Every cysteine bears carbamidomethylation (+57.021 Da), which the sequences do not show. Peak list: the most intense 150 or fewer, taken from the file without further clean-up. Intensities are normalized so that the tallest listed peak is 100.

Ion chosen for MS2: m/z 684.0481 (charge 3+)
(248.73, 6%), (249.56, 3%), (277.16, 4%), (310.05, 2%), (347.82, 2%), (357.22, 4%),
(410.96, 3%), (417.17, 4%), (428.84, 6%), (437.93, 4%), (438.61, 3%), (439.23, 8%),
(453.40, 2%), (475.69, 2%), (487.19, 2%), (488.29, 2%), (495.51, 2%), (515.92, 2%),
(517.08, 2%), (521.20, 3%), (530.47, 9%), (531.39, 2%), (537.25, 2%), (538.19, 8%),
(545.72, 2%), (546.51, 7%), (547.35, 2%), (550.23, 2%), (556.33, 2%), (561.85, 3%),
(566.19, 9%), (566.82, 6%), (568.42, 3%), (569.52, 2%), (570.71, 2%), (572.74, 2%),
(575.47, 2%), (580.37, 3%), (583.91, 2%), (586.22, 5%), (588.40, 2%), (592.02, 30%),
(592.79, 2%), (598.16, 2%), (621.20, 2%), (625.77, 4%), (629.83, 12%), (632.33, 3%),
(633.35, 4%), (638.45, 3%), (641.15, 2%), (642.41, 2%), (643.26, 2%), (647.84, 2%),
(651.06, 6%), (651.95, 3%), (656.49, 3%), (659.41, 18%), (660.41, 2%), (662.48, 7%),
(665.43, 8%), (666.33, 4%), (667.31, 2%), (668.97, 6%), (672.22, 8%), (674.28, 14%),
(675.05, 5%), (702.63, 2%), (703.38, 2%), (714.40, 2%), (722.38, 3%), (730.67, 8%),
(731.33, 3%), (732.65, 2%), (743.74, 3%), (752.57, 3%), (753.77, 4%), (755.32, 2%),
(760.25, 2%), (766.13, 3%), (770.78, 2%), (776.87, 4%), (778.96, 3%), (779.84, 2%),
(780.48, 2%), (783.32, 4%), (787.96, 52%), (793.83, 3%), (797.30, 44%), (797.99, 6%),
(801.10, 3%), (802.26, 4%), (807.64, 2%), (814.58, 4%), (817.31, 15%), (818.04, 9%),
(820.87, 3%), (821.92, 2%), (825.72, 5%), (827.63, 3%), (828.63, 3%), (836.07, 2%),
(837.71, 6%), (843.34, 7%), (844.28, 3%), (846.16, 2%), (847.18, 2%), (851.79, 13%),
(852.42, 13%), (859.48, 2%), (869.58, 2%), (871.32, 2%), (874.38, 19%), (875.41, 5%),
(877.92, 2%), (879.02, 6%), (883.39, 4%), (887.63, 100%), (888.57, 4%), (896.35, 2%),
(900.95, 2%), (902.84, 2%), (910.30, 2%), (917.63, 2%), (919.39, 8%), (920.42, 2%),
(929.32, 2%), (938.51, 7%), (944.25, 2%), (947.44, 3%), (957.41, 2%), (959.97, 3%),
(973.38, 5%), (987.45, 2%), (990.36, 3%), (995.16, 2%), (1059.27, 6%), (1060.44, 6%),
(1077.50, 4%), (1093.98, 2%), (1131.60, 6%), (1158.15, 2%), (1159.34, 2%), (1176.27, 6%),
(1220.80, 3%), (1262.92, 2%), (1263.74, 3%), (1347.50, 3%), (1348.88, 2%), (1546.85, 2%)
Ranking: {"YIAKNLSEASVSKIEIER": "99%"}
Theoretical neutral mass: 2049.1106 Da
Matched intensity: 42%
Bonds covered: 11 of 17
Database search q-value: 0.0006
Species: Trichococcus patagoniensis
Residues whose order the peaks leave open: S7-E8, A9-S10, V11-S12, I14-E15, I16-R18
Peak annotations: b2 = 277.16, y3 = 417.17, b10-H2O(2+) = 530.47, y10(2+) = 566.19, y16(3+) = 592.02, y17(3+) = 629.83, y5 = 659.41, y5+i = 660.41, y12(2+) = 674.28, y13(2+) = 730.67, y14(2+) = 787.96, b15(2+) = 817.31, y15(2+) = 852.42, y7 or b16(2+) = 874.38, y16(2+) = 887.63, b8 = 919.39, b8+i = 920.42, b10 = 1077.50, y10 = 1131.60, b12 = 1263.74

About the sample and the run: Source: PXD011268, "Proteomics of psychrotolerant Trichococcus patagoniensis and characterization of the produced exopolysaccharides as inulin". The material is from Trichococcus patagoniensis. Proteins were proteolysed with trypsin. Acquired on LTQ Orbitrap with CID. Fragment m/z values are accurate only to about 0.5.